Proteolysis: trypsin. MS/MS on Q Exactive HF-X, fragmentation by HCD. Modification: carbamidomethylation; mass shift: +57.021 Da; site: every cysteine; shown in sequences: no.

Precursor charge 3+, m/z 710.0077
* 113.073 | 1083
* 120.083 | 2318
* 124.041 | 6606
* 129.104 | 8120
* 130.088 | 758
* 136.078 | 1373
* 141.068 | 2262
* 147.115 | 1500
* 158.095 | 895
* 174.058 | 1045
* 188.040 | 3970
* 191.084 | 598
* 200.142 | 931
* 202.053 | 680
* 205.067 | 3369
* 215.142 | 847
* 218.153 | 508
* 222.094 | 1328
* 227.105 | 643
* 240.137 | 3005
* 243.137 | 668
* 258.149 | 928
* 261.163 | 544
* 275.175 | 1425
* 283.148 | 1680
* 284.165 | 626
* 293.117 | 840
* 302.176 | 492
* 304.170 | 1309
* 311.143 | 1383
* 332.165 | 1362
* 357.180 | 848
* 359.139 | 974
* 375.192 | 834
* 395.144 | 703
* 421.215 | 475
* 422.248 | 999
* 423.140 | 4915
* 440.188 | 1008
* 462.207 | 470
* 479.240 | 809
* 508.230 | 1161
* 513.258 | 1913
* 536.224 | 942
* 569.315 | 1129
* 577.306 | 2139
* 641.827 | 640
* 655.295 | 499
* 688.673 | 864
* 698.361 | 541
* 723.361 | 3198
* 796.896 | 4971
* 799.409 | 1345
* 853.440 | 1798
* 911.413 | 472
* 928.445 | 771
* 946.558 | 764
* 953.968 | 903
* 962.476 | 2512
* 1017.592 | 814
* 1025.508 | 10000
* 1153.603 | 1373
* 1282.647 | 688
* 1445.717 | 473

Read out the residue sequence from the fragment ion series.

The neutral mass of the precursor (m/z 710.0077, 3+) is 2127.001 Da.

y series, reading in from the C-terminus, initial value water plus a proton (19.018):
y1 147.115: +128.097 = K
y2 218.153: +71.038 = A
y3 275.175: +57.022 = G
y4 422.248: +147.073 = F
y5 569.315: +147.067 = F
y6 698.361: +129.046 = E
y7 799.409: +101.048 = T
y8 928.445: +129.036 = E
y9 1025.508: +97.063 = P
y10 1153.603: +128.095 = K
y11 1282.647: +129.044 = E
y12 1445.717: +163.070 = Y
Remainder from the last y ion to MH+: 682.29 = a gap (residues unknown)

b series | from N-terminus | start H+ (1.007):
b2 205.067: +204.060 = perhaps G + M(+15.99) (order unknown)
b ion 423.140: +218.073 = perhaps A + M(+15.99), or M + S (order unknown)
b ion 536.224: +113.084 = L/I

Between the cleavages of b 536.224 and y 1445.717, by the precursor mass: 147.07 = F

Combined: [gap 204.060][gap 218.073]LFYEKPETEFFGAK. These steps give only the mass of each gap. Each L may be isoleucine.

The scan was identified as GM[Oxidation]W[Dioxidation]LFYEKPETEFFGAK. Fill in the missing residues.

GM[Oxidation] accounts for the 204.060 gap (calc. 204.057).
W[Dioxidation] accounts for the 218.073 gap (calc. 218.069).
Whole peptide: calculated 2126.966 Da, measured 2127.001.

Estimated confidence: probable
Peak assignments: imm F (120.083), y(1)-H2O (129.104), y(1)-NH3 (130.088), imm Y (136.078), b(2)-CH4SO (141.068), y(1) (147.115), y(2)-H2O (200.142), b(2) (205.067), y(2) (218.153), int(PE) (227.105), y(3)-NH3 (258.149), int(LF) (261.163), y(3) (275.175), int(FY-CO) (283.148), int(YE) (293.117), int(W[Dioxidation]L-CO) (304.170), int(FY) (311.143), int(W[Dioxidation]L) (332.165), b(3)-CH4SO (359.139), a(3) (395.144), int(YEK) (421.215), y(4) (422.248), b(3) (423.140), int(FYE) (440.188), int(W[Dioxidation]LF) (479.240), a(4) (508.230), y(9)²⁺ (513.258), b(4) (536.224), y(5) (569.315), y(10)²⁺ (577.306), y(11)²⁺ (641.827), prec-CH4SO³⁺ (688.673), y(6) (698.361), y(12)²⁺ (723.361), y(13)²⁺ (796.896), y(7) (799.409), y(14)²⁺ (853.440), b(7)-CH4SO (911.413), y(8) (928.445), y(15)-NH3²⁺ (953.968), y(15)²⁺ (962.476), y(9) (1025.508), y(10) (1153.603), y(11) (1282.647), y(12) (1445.717)